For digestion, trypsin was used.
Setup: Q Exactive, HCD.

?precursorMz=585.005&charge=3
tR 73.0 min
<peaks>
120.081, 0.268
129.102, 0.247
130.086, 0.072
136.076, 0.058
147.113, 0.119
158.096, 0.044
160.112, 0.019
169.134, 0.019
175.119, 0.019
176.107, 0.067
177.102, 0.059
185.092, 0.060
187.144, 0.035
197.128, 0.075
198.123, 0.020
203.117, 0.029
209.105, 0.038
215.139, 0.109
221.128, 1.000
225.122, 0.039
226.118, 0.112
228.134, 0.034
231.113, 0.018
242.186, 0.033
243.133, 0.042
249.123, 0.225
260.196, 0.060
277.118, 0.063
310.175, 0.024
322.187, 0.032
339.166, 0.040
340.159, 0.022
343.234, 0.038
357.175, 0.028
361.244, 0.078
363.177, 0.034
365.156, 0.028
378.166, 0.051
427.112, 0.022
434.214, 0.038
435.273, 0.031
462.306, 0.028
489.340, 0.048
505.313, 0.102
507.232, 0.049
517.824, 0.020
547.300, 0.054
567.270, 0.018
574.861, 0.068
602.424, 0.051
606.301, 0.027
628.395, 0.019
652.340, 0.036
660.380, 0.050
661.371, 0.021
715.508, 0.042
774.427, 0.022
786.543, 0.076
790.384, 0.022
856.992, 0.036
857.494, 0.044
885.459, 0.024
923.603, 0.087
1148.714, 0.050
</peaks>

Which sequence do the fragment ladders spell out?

Precursor m/z 585.005 at 3+ works out to 1751.993 Da neutral mass.

Reading the y ions from the C-terminus, with water plus a proton (19.018) as the start:
y1 147.113: +128.095 = K
y2 260.196: +113.083 = L/I
y3 361.244: +101.048 = T
y4 489.340: +128.096 = K
y5 602.424: +113.084 = L/I
y6 715.508: +113.084 = L/I
y7 786.543: +71.035 = A
y8 923.603: +137.060 = H
y10 1148.714: +225.111 = tentatively P + Q, order unknown
Beyond the last y ion, up to the whole peptide (MH+): 604.29 = a stretch that the mass alone does not identify

For the b series, read from the N-terminus and start from a proton (1.007):
b2 249.123: +248.116 = tentatively F + T, order unknown
b3 378.166: +129.043 = E

From b 378.166, y 1148.714 and the neutral mass: 227.13 = tentatively A + R, or L/I + N, or Q + V, order unknown

The steps fix [248.116]E[227.13][225.111]HALLKTLK, where a mass stands for residues that they leave open. Any L could be I.

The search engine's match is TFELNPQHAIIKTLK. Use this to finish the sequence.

The gap of 248.116 is TF, calculated 248.116.
The gap of 227.13 is LN, calculated 227.127.
The gap of 225.111 is PQ, calculated 225.111.
Total: 1751.993 Da calculated, 1751.993 Da from the precursor.

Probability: 99%
Marked peaks: 120.081: imm(F), 129.102: y1-H2O+, 130.086: y1-NH3+, 147.113: y1+, 187.144: internal TL-CO, 197.128: internal TL-H2O, 198.123: internal PQ-CO, 209.105: internal HA, 215.139: internal TL, 221.128: a2+, 225.122: internal EL-H2O, 226.118: internal PQ, 228.134: internal LN, 231.113: b2-H2O+, 242.186: y2-H2O+, 243.133: internal EL, 249.123: b2+, 260.196: y2+, 277.118: internal FE, 322.187: internal HAI, 339.166: internal ELN-H2O, 340.159: internal NPQ, 343.234: y3-H2O+, 357.175: internal ELN, 361.244: y3+, 363.177: internal PQH, 378.166: b3+, 434.214: internal PQHA, 435.273: internal HAII, 462.306: y8++, 489.340: y4+, 517.824: y9-NH3++, 547.300: internal PQHAI, 574.861: y10++, 602.424: y5+, 660.380: internal PQHAII, 715.508: y6+, 786.543: y7+, 923.603: y8+, 1148.714: y10+